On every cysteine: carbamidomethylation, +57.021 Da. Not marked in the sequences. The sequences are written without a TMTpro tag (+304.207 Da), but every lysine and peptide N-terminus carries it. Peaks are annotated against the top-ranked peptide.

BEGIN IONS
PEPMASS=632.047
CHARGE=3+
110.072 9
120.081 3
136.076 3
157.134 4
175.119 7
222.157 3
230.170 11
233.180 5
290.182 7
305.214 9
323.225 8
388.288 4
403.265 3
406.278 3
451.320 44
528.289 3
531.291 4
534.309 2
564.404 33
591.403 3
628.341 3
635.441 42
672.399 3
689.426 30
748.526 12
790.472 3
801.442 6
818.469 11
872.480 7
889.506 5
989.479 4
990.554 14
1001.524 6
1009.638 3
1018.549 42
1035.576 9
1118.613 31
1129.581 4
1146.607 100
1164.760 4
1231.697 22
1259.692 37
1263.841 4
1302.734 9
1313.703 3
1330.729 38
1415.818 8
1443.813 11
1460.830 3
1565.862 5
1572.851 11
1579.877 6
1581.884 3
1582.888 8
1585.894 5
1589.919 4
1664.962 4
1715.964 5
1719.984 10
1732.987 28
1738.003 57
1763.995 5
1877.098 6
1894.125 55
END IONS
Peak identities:
* 1146.61 = b7
* 1894.13 = parent
* 451.32 = y1
* 635.44 = y3
* 1018.55 = b6
* 1330.73 = b9
* 1259.69 = b8
* 564.40 = y2
* 1118.61 = a7
* 689.43 = b3
* 1231.70 = a8
* 990.55 = a6
* 748.53 = y4
* 818.47 = b4
* 1443.81 = b10
* 305.21 = intact tag
* 1302.73 = y9-H2O
* 1415.82 = y10-H2O
* 872.48 = b5-NH3
* 801.44 = b4-NH3
* 1001.52 = b6-NH3
* 889.51 = b5
* 1129.58 = b7-NH3
* 790.47 = a4
* 672.40 = b3-NH3
* 1313.70 = b9-NH3
Top hit: RLDEAEQIALK
Est. probability: 50%
Also possible: RLDEAEQLALK, 50%

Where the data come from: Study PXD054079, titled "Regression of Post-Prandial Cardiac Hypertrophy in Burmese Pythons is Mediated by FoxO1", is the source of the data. Taxon: Python bivittatus. Recorded for this sample: material: heart ventricle tissue; mixed: pooled feeding timepoints (TMT multiplex). Proteolysis: trypsin. Spectra were acquired on Q Exactive HF-X. Fragments with a clear isotope pattern were recalculated as singly charged ions.